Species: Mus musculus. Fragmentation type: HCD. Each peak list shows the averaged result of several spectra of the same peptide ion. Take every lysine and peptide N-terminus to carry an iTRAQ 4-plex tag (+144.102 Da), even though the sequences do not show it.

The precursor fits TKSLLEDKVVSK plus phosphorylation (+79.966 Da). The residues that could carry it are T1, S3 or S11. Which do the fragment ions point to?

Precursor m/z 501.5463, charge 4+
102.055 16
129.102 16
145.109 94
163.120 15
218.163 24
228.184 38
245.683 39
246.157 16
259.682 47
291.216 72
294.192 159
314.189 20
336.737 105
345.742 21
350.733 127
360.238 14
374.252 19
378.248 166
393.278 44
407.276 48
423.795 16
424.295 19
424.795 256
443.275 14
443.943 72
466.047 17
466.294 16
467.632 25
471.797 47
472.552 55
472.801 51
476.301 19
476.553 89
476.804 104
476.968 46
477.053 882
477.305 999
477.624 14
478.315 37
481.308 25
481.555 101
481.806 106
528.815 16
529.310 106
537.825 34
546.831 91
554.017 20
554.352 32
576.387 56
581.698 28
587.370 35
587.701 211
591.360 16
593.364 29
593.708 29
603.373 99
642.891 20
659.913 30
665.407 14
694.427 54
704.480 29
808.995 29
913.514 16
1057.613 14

The residue carrying it is S3: TKS[+79.9663]LLEDKVVSK. The site that agrees with b1 at 246.157 and b2++ at 259.682 is S3 and not T1. y2 at 378.248, y5++ at 424.795 and y8++ at 603.373 can be matched with the modification on S3, but not with it on S11.

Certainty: very high, 98%
Labelled peaks:
ion	m/z
immonium E	102.055
whole tag	145.109
a1	218.163
b1	246.157
b2++	259.682
y1	291.216
b3-H3PO4++	294.192
b4-H3PO4++	350.733
y2-H2O	360.238
y2	378.248
b5-H3PO4++	407.276
y5++	424.795
b6-H3PO4++	471.797
parent-H3PO4++++	477.053
parent-H3PO4++++ isotope	477.305
b7-H3PO4++	529.310
y7-H2O++	537.825
y7++	546.831
y4	576.387
b3-H3PO4	587.370
y8++	603.373
y9++	659.913
b8-H3PO4++	665.407
y10-H3PO4++	694.427
b7-H3PO4	1057.613